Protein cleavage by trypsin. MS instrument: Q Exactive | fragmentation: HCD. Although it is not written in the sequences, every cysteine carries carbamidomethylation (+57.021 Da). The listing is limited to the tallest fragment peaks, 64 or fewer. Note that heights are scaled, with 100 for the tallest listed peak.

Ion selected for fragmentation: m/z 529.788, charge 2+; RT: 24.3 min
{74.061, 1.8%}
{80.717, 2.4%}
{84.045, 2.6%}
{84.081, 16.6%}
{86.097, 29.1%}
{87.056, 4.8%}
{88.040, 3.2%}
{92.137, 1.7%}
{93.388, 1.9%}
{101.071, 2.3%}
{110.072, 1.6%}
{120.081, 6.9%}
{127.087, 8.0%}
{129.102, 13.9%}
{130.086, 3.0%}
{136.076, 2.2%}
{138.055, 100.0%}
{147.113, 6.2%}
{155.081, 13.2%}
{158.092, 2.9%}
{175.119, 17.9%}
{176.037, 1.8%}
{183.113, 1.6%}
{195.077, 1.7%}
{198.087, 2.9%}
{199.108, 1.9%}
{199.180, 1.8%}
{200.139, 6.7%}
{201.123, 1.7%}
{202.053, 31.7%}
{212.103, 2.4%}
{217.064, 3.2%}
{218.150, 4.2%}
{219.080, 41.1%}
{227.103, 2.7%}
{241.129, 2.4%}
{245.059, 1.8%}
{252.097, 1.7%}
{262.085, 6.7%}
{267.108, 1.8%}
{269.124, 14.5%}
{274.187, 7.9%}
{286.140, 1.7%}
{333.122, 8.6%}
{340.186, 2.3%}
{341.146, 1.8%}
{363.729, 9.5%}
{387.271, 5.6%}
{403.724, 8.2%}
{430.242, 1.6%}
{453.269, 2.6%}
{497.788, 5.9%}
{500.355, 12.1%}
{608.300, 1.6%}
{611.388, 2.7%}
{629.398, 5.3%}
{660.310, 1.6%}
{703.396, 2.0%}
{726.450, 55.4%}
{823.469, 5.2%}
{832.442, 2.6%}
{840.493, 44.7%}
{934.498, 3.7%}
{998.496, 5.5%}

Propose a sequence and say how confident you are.
AM[Oxidation]NPELLVR
Estimated probability: 0.99
Also possible: -

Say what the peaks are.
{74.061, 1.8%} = unknown
{80.717, 2.4%} = unknown
{84.045, 2.6%} = immonium E-H2O
{84.081, 16.6%} = unknown
{86.097, 29.1%} = immonium L/I
{87.056, 4.8%} = immonium N
{88.040, 3.2%} = unknown
{92.137, 1.7%} = unknown
{93.388, 1.9%} = unknown
{101.071, 2.3%} = unknown
{110.072, 1.6%} = unknown
{120.081, 6.9%} = unknown
{127.087, 8.0%} = unknown
{129.102, 13.9%} = unknown
{130.086, 3.0%} = unknown
{136.076, 2.2%} = unknown
{138.055, 100.0%} = unknown
{147.113, 6.2%} = unknown
{155.081, 13.2%} = b2-CH4SO
{158.092, 2.9%} = y1-NH3
{175.119, 17.9%} = y1
{176.037, 1.8%} = unknown
{183.113, 1.6%} = unknown
{195.077, 1.7%} = unknown
{198.087, 2.9%} = unknown
{199.108, 1.9%} = internal PE-CO
{199.180, 1.8%} = unknown
{200.139, 6.7%} = unknown
{201.123, 1.7%} = unknown
{202.053, 31.7%} = unknown
{212.103, 2.4%} = internal NP
{217.064, 3.2%} = unknown
{218.150, 4.2%} = unknown
{219.080, 41.1%} = b2
{227.103, 2.7%} = internal PE
{241.129, 2.4%} = unknown
{245.059, 1.8%} = unknown
{252.097, 1.7%} = unknown
{262.085, 6.7%} = internal M[Oxidation]N
{267.108, 1.8%} = unknown
{269.124, 14.5%} = b3-CH4SO
{274.187, 7.9%} = y2
{286.140, 1.7%} = unknown
{333.122, 8.6%} = b3
{340.186, 2.3%} = internal PEL
{341.146, 1.8%} = internal NPE
{363.729, 9.5%} = y6²⁺
{387.271, 5.6%} = y3
{403.724, 8.2%} = unknown
{430.242, 1.6%} = unknown
{453.269, 2.6%} = internal PELL
{497.788, 5.9%} = precursor-CH4SO²⁺
{500.355, 12.1%} = y4
{608.300, 1.6%} = b6-CH4SO
{611.388, 2.7%} = y5-H2O
{629.398, 5.3%} = y5
{660.310, 1.6%} = unknown
{703.396, 2.0%} = unknown
{726.450, 55.4%} = y6
{823.469, 5.2%} = y7-NH3
{832.442, 2.6%} = unknown
{840.493, 44.7%} = y7
{934.498, 3.7%} = unknown
{998.496, 5.5%} = unknown

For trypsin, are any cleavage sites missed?
No.

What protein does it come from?
5,10-methenyltetrahydromethanopterin hydrogenase (HmdII, Q9P9H7, Methanothermobacter thermautotrophicus), residues 262 to 270; it is shared, with other genes numbering 2.

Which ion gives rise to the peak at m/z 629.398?
m/z 629.398 represents y5, namely the last 5 residues (ELLVR), charge 1+.